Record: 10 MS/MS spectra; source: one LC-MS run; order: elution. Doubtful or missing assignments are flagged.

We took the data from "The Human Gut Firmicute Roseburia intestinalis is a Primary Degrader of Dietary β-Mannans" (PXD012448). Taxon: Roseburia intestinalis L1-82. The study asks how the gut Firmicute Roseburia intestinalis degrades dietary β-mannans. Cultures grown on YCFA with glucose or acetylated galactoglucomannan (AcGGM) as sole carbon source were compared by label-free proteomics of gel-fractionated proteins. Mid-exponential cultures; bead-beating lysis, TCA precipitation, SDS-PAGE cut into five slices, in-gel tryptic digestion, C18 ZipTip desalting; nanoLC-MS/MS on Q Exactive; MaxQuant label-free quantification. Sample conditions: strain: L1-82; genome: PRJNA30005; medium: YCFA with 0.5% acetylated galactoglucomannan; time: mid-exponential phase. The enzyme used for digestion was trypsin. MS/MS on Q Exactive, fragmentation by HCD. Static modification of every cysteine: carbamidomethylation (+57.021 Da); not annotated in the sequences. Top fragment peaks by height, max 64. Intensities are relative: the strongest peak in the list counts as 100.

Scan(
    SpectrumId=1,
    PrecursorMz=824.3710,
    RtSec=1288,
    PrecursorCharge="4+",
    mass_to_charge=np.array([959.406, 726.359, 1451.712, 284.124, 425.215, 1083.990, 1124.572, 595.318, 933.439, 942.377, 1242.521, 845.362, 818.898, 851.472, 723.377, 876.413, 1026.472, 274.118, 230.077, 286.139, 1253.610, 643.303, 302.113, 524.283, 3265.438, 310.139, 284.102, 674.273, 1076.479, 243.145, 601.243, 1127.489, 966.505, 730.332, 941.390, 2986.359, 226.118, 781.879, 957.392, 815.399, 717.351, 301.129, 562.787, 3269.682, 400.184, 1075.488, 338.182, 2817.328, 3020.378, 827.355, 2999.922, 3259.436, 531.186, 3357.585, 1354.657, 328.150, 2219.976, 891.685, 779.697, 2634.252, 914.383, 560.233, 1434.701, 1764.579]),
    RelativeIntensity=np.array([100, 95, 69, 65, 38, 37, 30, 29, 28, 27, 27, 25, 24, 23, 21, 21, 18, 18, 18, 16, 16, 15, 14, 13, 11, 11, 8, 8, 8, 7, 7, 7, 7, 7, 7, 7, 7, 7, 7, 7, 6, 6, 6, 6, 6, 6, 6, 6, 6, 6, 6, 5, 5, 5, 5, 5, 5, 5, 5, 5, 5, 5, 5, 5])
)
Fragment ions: 338.182 y2 +YR, 425.215 y3 +S, 524.283 y4 +V, 595.318 y5 +A, 723.377 y6 +Q, 851.472 y7 +K, 966.505 y8 +D, 1124.572 y10 +GT, 562.787 y10++, 1253.610 y11 +E, 1354.657 y12 +T, 1451.712 y13 +P, 726.359 y13++, 818.898 y15++ +GQ, 876.413 y16++ +D, 933.439 y17++ +N, 1026.472 y18++ +W, 1083.990 y19++ +D, 286.139 b3 +DGL, 400.184 b4 +N, 643.303 b6 +KD, 730.332 b7 +S, 845.362 b8 +D, 959.406 b9 +N, 1127.489 b11 +PA, 1242.521 b12 +D, 717.351 y13-H2O++, 781.879 y14-NH3++, 2219.976 y20-H2O, 827.355 b8-H2O, 941.390 b9-H2O, 942.377 b9-NH3, 226.118 QP internal, 230.077 DN internal, 243.145 NK internal, 274.118 DW-CO internal, 284.124 PAD internal, 301.129 WN internal, 302.113 DW internal, 310.139 PTE-H2O internal, 328.150 PTE internal, 531.186 DWND internal, 601.243 PTEGTD internal
Putative peptide: DGLNKDSDNPADWNDGQPTEGTDKQAVSYR as its M+1 isotope
Confidence: 0.99

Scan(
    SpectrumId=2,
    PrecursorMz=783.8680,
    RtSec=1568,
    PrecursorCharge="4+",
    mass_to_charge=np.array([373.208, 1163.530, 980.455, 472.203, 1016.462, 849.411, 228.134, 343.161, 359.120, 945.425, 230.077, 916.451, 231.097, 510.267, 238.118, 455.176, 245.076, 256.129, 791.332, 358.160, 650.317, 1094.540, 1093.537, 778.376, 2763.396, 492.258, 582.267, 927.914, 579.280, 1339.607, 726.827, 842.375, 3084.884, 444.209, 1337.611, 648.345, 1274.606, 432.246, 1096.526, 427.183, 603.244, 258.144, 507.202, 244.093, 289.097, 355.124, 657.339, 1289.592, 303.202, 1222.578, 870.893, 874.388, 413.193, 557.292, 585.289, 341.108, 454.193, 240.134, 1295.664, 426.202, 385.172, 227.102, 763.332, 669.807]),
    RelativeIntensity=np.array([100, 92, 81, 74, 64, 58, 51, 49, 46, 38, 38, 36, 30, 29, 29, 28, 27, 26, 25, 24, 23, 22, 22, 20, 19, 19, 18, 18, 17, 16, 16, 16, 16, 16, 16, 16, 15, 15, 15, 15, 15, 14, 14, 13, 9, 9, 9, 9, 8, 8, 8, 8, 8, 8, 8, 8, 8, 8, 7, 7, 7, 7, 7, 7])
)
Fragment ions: 373.208 y3 +PEK, 510.267 y4 +H, 657.339 y5 +F, 945.425 y7 +CQ, 1016.462 y8 +A, 1163.530 y9 +F, 582.267 y9++, 870.893 b16++, 927.914 b17++ +N, 874.388 b23+++, 258.144 y2-H2O, 492.258 y4-H2O, 256.129 b3-H2O, 385.172 b4-H2O, 343.161 DNI internal, 413.193 QFH internal, 444.209 SVEQ internal, 472.203 VEQD internal, 507.202 FACQ internal
Putative peptide: ATTEYGTHIHASVEQDNIFACQFHPEK as its M+2 isotope
Confidence: 0.90

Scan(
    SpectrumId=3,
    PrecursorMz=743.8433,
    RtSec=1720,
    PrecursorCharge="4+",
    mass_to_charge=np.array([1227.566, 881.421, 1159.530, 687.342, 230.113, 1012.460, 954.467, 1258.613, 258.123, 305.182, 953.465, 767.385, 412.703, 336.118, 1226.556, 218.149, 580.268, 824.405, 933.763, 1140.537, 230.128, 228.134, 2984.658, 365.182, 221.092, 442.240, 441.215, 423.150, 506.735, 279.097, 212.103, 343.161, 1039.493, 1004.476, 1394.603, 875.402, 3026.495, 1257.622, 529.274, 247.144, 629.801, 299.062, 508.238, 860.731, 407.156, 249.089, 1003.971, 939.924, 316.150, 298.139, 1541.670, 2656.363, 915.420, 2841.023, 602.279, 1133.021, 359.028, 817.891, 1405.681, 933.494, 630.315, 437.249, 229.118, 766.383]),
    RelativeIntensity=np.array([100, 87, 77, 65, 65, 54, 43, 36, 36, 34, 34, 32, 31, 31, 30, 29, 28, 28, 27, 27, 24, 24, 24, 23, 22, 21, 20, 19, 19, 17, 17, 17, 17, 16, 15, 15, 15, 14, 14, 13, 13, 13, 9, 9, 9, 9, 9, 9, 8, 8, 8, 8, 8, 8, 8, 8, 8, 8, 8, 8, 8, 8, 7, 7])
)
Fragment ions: 218.149 y2 +AK, 305.182 y3 +S, 442.240 y4 +H, 529.274 y5 +S, 630.315 y6 +T, 687.342 y7 +G, 824.405 y8 +H, 412.703 y8++, 881.421 y9 +G, 441.215 y9++, 1012.460 y10 +M, 506.735 y10++, 1159.530 y11 +F, 580.268 y11++, 629.801 y12++ +V, 817.891 y16++, 875.402 y17++ +D, 939.924 y18++ +E, 1003.971 y19++ +K, 1039.493 y20++ +A, 933.763 y27+++, 230.113 b3 +TAG, 1394.603 b14, 212.103 b3-H2O, 221.092 GY internal, 229.118 LD internal, 247.144 FV internal, 279.097 YD internal, 298.139 DSL-H2O internal, 316.150 DSL internal, 336.118 GYD internal, 407.156 AGYD internal, 423.150 GYDS internal, 1004.476 y19++ iso1
Putative peptide: TAGYDSLDAAKEDGTAFVFMGHGTSHSAK as its M+1 isotope
Confidence: 0.99

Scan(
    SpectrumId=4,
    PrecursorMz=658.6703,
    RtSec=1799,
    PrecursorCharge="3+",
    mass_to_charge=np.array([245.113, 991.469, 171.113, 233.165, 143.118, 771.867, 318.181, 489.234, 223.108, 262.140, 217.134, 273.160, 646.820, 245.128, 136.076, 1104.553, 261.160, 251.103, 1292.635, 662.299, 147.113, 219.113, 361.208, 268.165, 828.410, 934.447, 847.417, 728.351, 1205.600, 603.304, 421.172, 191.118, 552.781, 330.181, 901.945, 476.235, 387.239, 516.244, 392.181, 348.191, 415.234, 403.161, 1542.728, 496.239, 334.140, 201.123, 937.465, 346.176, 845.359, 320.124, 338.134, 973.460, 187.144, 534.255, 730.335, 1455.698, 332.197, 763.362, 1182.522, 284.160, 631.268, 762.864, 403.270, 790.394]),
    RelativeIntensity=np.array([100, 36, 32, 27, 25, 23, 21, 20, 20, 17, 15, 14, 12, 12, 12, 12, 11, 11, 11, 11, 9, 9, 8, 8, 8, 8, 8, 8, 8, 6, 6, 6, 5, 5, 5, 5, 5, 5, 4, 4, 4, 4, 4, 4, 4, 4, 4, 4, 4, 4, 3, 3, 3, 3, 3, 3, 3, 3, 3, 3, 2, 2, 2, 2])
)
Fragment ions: 147.113 y1 +K, 262.140 y2 +D, 361.208 y3 +V, 476.235 y4 +D, 662.299 y6 +GE, 790.394 y7 +K, 847.417 y8 +G, 934.447 y9 +S, 991.469 y10 +G, 496.239 y10++, 1104.553 y11 +L, 552.781 y11++, 1205.600 y12 +T, 603.304 y12++, 1292.635 y13 +S, 646.820 y13++, 1455.698 y14 +Y, 728.351 y14++, 1542.728 y15 +S, 771.867 y15++, 828.410 y16++ +L, 901.945 y17++ +F, 937.465 y18++ +A, 171.113 b2 +VA, 318.181 b3 +F, 245.113 y2-NH3, 973.460 y10-H2O, 762.864 y15-H2O++, 763.362 y15-NH3++, 143.118 a2, 191.118 AF-CO internal, 201.123 LS internal, 219.113 AF internal, 223.108 SY-CO internal, 233.165 FL-CO internal, 251.103 SY internal, 261.160 FL internal, 320.124 SYS-H2O internal, 330.181 FLS-H2O internal, 332.197 AFL internal, 338.134 SYS internal, 348.191 FLS internal, 136.076 Imm-Y
Putative peptide: VAFLSYSTLGSGKGEDVDK as its M+1 isotope
Confidence: 0.99

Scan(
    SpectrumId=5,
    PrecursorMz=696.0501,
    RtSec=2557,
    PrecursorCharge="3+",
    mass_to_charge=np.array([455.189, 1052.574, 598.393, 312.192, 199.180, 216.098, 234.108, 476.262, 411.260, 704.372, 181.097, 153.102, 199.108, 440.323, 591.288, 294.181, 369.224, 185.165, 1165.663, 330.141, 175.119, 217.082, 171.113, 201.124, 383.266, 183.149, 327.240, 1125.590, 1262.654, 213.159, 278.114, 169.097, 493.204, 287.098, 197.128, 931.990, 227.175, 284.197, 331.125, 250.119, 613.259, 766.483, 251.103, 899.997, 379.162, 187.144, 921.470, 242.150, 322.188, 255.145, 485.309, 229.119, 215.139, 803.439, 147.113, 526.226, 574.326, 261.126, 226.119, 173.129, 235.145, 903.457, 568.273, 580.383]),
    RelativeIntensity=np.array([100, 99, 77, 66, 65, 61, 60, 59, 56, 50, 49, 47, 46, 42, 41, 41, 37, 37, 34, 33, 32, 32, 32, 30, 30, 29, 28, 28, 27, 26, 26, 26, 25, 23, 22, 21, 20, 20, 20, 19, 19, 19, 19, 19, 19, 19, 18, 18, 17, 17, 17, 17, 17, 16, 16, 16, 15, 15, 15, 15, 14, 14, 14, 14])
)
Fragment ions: 234.108 y2 +TN, 921.470 y8, 327.240 b3 +KVV, 440.323 b4 +I, 598.393 b6 +SA, 766.483 b8 +PA, 1052.574 b11 +GND, 1165.663 b12 +L, 216.098 y2-H2O, 217.082 y2-NH3, 330.141 y3-H2O, 331.125 y3-NH3, 493.204 y4-H2O, 903.457 y8-H2O, 580.383 b6-H2O, 574.326 b12-H2O++, 226.119 PAG internal, 287.098 GND internal, 294.181 LPT-H2O internal, 312.192 LPT internal, 379.162 YNT internal, 411.260 PTIV internal, 455.189 PAGND internal, 568.273 PAGNDL internal
Putative peptide: KVVISAPAGNDLPTIVYNTN
Confidence: 0.90

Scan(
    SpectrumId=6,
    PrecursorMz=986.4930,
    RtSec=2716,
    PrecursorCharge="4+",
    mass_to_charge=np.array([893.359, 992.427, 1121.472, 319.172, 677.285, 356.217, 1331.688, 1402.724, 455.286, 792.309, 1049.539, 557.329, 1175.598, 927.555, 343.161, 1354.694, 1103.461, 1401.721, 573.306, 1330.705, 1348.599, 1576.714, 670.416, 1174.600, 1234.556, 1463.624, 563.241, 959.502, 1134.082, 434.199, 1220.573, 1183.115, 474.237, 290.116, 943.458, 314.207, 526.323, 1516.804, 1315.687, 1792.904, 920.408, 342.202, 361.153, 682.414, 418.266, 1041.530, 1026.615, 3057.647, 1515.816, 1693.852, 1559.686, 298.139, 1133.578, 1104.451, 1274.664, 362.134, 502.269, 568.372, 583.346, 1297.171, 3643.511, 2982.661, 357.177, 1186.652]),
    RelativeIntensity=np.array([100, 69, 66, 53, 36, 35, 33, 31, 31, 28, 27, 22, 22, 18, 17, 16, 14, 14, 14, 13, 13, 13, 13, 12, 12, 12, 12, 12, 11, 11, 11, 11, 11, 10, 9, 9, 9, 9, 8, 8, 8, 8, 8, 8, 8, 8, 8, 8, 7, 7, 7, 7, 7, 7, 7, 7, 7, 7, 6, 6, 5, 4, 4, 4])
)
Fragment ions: 319.172 y3 +GSR, 434.199 y4 +D, 563.241 y5 +E, 677.285 y6 +N, 792.309 y7 +D, 893.359 y8 +T, 992.427 y9 +V, 1121.472 y10 +E, 1234.556 y11 +L, 1348.599 y12 +N, 1463.624 y13 +D, 1576.714 y14 +L, 314.207 b3 +LVT, 502.269 b5 +GM, 573.306 b6 +A, 1049.539 b19++, 1133.578 b21++ +PA, 1183.115 b22++ +V, 1297.171 b24++ +LD, 1103.461 y10-H2O, 1104.451 y10-NH3, 1559.686 y14-NH3, 1174.600 b22-NH3++, 1401.721 b26-H2O++, 290.116 TGM internal, 342.202 LEV internal, 343.161 LDN internal, 357.177 IEN internal, 361.153 TGMA internal, 1134.082 b21++ iso1
Putative peptide: LVTGMAPIDKDQTGKWIENPAVLDNLEVTDNEDGSR as its M+2 isotope
Confidence: 0.90

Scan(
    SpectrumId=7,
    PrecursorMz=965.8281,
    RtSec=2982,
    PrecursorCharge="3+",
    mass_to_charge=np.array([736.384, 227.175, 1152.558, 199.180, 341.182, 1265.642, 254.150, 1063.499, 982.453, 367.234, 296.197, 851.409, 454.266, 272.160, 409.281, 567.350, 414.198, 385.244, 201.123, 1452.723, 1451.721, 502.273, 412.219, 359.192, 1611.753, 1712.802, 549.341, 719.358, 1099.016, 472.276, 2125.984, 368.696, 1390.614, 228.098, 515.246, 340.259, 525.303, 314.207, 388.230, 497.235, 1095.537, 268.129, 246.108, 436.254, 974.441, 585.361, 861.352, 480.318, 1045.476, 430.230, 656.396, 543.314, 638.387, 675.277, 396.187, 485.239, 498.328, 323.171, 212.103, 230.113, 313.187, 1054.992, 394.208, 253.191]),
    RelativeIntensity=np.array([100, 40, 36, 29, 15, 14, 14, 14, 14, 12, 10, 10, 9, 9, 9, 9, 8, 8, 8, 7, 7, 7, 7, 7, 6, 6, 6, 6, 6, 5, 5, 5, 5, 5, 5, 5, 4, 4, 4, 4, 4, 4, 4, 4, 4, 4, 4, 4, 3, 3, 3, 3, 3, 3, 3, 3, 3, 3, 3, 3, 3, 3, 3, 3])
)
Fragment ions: 388.230 y3 +NVR, 502.273 y4 +N, 736.384 y6 +PH, 368.696 y6++, 851.409 y7 +D, 982.453 y8 +M, 1095.537 y9 +I, 1152.558 y10 +G, 1265.642 y11 +I, 1451.721 y12 +W, 1611.753 y13 +C, 1712.802 y14 +T, 2125.984 y18, 1063.499 y18++, 1099.016 y19++ +A, 227.175 b2 +IL, 340.259 b3 +I, 498.328 b5 +SA, 585.361 b6 +S, 719.358 y6-NH3, 1054.992 y18-NH3++, 409.281 b4-H2O, 480.318 b5-H2O, 567.350 b6-H2O, 199.180 a2, 201.123 IS internal, 212.103 TQ-H2O internal, 228.098 SAS-H2O internal, 230.113 TQ internal, 246.108 SAS internal, 254.150 ISA-H2O internal, 272.160 ISA internal, 296.197 LIS-H2O internal, 314.207 LIS internal, 359.192 ISAS internal, 385.244 LISA internal, 414.198 PSTQ internal, 515.246 PSTQT internal, 675.277 PSTQTC internal, 1452.723 y12 iso1
Putative peptide: ILISASIAPSTQTCWIGIMDPHNNVR as its M+1 isotope
Confidence: 0.99

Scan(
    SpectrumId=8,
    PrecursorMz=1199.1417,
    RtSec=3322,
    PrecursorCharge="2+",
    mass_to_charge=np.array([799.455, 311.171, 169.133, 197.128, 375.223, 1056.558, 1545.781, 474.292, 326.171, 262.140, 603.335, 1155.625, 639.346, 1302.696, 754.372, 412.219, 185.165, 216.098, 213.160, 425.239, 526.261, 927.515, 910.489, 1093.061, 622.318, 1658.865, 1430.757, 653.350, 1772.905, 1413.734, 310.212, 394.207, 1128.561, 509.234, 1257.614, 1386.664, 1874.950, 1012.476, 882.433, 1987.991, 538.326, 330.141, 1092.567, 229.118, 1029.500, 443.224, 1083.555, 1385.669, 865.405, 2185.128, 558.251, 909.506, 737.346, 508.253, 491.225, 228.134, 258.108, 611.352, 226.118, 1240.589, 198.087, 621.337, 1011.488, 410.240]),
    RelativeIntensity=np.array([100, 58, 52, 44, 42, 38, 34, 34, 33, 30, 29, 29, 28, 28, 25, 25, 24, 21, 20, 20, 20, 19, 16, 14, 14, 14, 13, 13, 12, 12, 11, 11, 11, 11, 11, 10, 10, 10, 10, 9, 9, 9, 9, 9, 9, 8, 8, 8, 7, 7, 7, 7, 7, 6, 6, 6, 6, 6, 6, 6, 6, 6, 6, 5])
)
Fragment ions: 262.140 y2 +DK, 375.223 y3 +L, 474.292 y4 +V, 603.335 y5 +E, 799.455 y7 +PV, 927.515 y8 +Q, 1056.558 y9 +E, 1155.625 y10 +V, 1302.696 y11 +F, 1430.757 y12 +Q, 1545.781 y13 +D, 1658.865 y14 +L, 1772.905 y15 +N, 1987.991 y17 +NT, 1092.567 y19++ +PV, 213.160 b2 +VI, 310.212 b3 +P, 909.506 y8-H2O, 910.489 y8-NH3, 1413.734 y12-NH3, 1083.555 y19-H2O++, 185.165 a2, 169.133 PV-CO internal, 197.128 PV internal, 198.087 NT-H2O internal, 216.098 NT internal, 226.118 QP internal, 228.134 NL internal, 229.118 LD internal, 258.108 EQ internal, 311.171 PVN internal, 326.171 PVE internal, 330.141 NTN internal, 412.219 PVNT internal, 425.239 PVEV internal, 443.224 NTNL internal, 526.261 PVNTN internal, 538.326 PVEVL internal, 639.346 PVNTNL internal, 653.350 PVEVLD internal, 1093.061 y19++ iso1
Putative peptide: VIPVNTNLDQFVEQPVEVLDK as its M+1 isotope
Confidence: 0.98

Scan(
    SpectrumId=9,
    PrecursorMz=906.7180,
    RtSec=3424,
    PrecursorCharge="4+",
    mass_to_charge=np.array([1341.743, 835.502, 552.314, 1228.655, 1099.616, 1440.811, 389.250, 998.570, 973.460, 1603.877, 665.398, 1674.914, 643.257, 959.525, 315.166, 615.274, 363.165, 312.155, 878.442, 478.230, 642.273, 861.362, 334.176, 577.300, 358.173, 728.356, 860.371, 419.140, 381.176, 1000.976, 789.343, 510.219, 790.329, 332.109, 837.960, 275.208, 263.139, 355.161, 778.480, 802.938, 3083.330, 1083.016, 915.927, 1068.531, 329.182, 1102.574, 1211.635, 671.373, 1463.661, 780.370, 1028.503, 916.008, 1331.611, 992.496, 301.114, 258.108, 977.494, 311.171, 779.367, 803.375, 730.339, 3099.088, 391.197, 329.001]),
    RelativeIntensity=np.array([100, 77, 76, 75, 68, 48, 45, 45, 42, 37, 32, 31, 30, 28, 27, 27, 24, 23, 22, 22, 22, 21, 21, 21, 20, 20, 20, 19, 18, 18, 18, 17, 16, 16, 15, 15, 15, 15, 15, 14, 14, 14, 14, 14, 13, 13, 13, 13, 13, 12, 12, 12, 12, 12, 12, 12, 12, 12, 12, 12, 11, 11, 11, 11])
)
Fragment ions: 275.208 y2 +KK, 389.250 y3 +N, 552.314 y4 +Y, 665.398 y5 +I, 778.480 y6 +L, 835.502 y7 +G, 998.570 y8 +Y, 1099.616 y9 +T, 1228.655 y10 +E, 1341.743 y11 +L, 671.373 y11++, 1440.811 y12 +V, 1603.877 y13 +Y, 1674.914 y14 +A, 837.960 y14++, 916.008 y16++ +GV, 959.525 y17++ +S, 329.182 b3 +QLS, 803.375 b15++, 1211.635 y10-NH3, 311.171 b3-H2O, 312.155 b3-NH3, 642.273 b6-H2O, 643.257 b6-NH3, 789.343 b7-H2O, 790.329 b7-NH3, 860.371 b8-H2O, 861.362 b8-NH3, 973.460 b9-H2O, 1331.611 b12-NH3, 730.339 b14-NH3++, 915.927 b18-H2O++, 1000.976 b20-H2O++, 1083.016 b21-NH3++, 258.108 AGE internal, 263.139 YV internal, 301.114 NDA internal, 315.166 SGVA internal, 332.109 SED internal, 334.176 VAY internal, 358.173 KND internal, 391.197 IYN internal, 419.140 SSED internal
Putative peptide: QLSSEDFALKNDAGEVSGVAYVLETYGLIYNKK as its M+2 isotope
Confidence: 0.50
Lower-ranked matches: QLSSEDFALKNDAGEVSGVAYVLETYGIIYNKK as its M+2 isotope [0.50]

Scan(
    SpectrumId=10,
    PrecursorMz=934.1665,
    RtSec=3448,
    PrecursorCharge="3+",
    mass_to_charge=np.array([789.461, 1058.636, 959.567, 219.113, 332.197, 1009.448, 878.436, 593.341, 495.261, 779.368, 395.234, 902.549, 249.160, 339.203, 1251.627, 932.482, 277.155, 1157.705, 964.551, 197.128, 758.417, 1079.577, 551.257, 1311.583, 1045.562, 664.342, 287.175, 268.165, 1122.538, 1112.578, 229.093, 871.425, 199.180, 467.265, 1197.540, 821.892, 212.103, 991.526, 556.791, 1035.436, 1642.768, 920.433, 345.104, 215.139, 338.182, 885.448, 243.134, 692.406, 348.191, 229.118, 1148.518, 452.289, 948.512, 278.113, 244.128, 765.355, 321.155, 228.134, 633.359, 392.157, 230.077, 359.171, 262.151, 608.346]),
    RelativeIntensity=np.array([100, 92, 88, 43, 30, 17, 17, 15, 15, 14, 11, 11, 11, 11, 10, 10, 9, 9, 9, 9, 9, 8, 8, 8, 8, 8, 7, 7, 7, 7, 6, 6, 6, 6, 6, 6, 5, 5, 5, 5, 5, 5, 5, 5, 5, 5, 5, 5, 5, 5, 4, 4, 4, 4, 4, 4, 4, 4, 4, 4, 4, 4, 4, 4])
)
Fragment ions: 338.182 y2 +YR, 593.341 y5 +AAI, 692.406 y6 +V, 789.461 y7 +P, 395.234 y7++, 902.549 y8 +L, 959.567 y9 +G, 1058.636 y10 +V, 1157.705 y11 +V, 219.113 b2 +FA, 332.197 b3 +I, 495.261 b4 +Y, 608.346 b5 +I, 964.551 b8 +DKI, 1079.577 b9 +D, 1251.627 b11 +GD, 1642.768 b14 +YNN, 821.892 b14++, 871.425 b15++ +V, 321.155 y2-NH3, 467.265 a4, 197.128 PV internal, 229.093 NN internal, 229.118 ID internal, 244.128 DK internal, 249.160 IY-CO internal, 268.165 GLP internal, 277.155 IY internal, 278.113 YN internal, 339.203 PVAA internal, 348.191 AIY internal, 392.157 YNN internal, 452.289 PVAAI internal
Putative peptide: FAIYIDKIDGDYNNVVGLPVAAIYR as its M+1 isotope
Confidence: 0.99